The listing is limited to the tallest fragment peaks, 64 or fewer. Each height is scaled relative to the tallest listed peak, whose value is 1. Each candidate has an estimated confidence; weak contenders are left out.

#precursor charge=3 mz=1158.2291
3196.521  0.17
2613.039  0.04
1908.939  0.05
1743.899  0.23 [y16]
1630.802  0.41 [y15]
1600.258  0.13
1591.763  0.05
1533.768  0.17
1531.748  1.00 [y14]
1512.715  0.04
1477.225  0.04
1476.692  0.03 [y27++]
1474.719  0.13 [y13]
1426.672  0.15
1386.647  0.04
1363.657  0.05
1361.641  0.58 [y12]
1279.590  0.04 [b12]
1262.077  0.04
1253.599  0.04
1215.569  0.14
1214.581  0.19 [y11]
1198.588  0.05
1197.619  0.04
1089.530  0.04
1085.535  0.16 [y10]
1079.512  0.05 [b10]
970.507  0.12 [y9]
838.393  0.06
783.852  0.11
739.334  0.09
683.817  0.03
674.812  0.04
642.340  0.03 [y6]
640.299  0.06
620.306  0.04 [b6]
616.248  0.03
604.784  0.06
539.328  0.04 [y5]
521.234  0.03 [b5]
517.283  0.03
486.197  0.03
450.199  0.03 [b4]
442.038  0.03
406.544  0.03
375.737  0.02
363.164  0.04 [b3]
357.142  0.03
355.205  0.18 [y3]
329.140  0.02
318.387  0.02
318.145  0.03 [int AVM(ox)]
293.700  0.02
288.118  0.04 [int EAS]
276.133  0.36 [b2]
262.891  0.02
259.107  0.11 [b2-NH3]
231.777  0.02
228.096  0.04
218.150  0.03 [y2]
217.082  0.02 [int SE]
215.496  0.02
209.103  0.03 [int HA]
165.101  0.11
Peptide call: FQSSAVM(ox)ALQEASEAYLVGLFEDTNLCAIHAK
Posterior probability: 99%
Calculated monoisotopic mass: 3471.6690 Da | Share of listed intensity explained: 64% | Precursor neutral mass: 3471.665 Da | Residues whose order the peaks leave open: F1-Q2, M7-Q10, E11-A12, S13-Y16, T24-L26, A28-I29, A31-K32

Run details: The sample was sourced from Homo sapiens. Proteins were cut into peptides with trypsin. The peptides were measured on Q Exactive. Note that fragments of known charge are reported as if singly charged.